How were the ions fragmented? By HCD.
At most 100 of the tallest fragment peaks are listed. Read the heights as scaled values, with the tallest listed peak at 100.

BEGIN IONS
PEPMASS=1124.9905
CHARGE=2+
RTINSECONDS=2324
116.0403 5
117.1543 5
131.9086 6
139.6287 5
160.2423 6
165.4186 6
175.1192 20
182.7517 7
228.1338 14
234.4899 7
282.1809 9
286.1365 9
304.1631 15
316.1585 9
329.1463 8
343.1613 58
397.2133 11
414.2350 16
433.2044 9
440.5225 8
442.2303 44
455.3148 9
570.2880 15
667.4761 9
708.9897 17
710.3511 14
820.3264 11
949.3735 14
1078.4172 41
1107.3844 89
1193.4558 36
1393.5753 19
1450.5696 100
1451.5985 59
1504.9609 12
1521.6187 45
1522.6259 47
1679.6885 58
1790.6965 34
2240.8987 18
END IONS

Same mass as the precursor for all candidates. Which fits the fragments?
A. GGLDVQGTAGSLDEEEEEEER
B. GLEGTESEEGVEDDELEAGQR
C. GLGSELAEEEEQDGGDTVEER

Candidate A. Match counts for b and y ions: 14 for A, 1 for B and 4 for C.

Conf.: firm, 99%
Peak assignments: y1 175.1192, y2 304.1631, y3 433.2044, y6 820.3264, y7 949.3735, y8 1078.4172, y9 1193.4558, y12 1450.5696, y13 1521.6187, y15 1679.6885, b3 228.1338, b4 343.1613, b5 442.2303, b6 570.2880, b8-H2O 710.3511, a5 414.2350, y13 isotope 1522.6259